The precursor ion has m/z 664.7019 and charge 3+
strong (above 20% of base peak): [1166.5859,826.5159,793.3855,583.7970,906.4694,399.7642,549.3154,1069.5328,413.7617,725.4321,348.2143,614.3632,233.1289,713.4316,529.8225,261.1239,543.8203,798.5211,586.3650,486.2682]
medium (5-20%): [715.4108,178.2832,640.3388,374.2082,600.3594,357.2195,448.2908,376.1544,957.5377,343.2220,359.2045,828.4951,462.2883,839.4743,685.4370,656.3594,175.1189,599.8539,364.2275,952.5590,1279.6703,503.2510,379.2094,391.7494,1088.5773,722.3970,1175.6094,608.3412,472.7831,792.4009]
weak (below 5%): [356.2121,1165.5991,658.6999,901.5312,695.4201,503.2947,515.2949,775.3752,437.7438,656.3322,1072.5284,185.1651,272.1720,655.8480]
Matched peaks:
- 175.1189: y1 +R
- 379.2094: y3 +GF
- 549.3154: y5 +GI
- 792.4009: y7 +EN
- 1165.5991: y10 +PYL
- 486.2682: b4
- 614.3632: b5 +K
- 713.4316: b6 +V
- 357.2195: b6(2+)
- 826.5159: b7 +L
- 413.7617: b7(2+)
- 462.2883: b8(2+) +P
- 543.8203: b9(2+) +Y
- 600.3594: b10(2+) +L
- 775.3752: y7-17
- 695.4201: b6-18
- 348.2143: b6-18(2+)
- 586.3650: a5
- 685.4370: a6
- 798.5211: a7
- 658.6999: parent-17(3+)
- 374.2082: internal-LPY
- 503.2510: internal-PYLE
Putative peptide: RTLDKVLPYLENGIGFR selected as M+1
Certainty: 90%
Mods: none; Calculated mass: 1990.1000 Da; Intensity explained: 37%; Bonds covered: 10 of 16; Observed mass: 1991.084 Da (M+1 peak); Order not shown by the fragments: R1-D4, E11-N12, G13-I14, G15-F16

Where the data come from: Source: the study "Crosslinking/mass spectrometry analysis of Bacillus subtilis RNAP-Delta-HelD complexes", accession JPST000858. The digesting enzyme was trypsin. The measurements were made on Orbitrap Fusion Lumos.